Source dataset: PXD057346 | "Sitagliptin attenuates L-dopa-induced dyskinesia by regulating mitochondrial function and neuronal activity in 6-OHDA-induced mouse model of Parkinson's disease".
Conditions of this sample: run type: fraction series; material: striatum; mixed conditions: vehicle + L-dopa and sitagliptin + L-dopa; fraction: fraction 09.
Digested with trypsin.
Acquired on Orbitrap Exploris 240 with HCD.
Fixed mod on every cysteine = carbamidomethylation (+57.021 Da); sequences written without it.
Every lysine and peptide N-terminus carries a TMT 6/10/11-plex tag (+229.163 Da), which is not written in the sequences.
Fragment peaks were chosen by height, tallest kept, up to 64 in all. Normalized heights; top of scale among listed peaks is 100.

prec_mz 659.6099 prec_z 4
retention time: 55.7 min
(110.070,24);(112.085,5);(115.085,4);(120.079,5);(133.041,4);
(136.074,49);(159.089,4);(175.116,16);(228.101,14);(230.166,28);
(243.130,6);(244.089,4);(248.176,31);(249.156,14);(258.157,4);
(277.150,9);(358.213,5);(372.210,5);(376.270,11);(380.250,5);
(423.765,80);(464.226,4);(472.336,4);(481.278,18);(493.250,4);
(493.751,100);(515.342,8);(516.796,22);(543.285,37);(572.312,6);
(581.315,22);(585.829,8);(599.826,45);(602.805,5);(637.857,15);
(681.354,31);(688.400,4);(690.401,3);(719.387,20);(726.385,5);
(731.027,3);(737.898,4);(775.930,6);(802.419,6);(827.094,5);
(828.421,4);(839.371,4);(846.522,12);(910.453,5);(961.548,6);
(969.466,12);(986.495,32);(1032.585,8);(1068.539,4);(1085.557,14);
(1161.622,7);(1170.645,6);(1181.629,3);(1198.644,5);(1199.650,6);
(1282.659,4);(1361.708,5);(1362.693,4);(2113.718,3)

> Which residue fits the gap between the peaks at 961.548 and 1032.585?
The gap amounts to 71.037; the matching residue is alanine (A) at residue mass 71.037.

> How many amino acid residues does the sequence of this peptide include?
A total of 20 residues.

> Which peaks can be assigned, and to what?
175.12 y1, 380.25 y5^2, 846.52 y6, 423.77 y6^2, 961.55 y7, 481.28 y7^2, 1032.59 y8, 516.80 y8^2, 1161.62 y9, 581.32 y9^2, 637.86 y10^2, 719.39 y11^2, 775.93 y12^2, 258.16 b2^2, 372.21 b4^2, 986.50 b7, 493.75 b7^2, 1085.56 b8, 543.29 b8^2, 1198.64 b9, 599.83 b9^2, 1361.71 b10, 681.35 b10^2, 737.90 b11^2, 802.42 b12^2, 515.34 y2-NH3, 572.31 y9-H2O^2, 726.39 b4-NH3, 969.47 b7-NH3, 1068.54 b8-NH3, 1181.63 b9-NH3, 1170.65 a9, 243.13 int(IE), 244.09 int(AGD), 249.16 int(IY-CO), 277.15 int(IY), 112.09 imm(R-NH3), 136.07 imm(Y), 230.17 whole tag, 1199.65 b9 M+1

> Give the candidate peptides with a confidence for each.
1. ERVEAGDVIYIEAN[+0.9840]SGAVKR, 99%

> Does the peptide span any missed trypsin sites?
2, after R2 and K19.

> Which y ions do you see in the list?
y1, y5, y6, y7, y8, y9, y10, y11 and y12.

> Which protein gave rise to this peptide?
RuvB-like 1 (Ruvbl1, P60122), residues 183 to 202.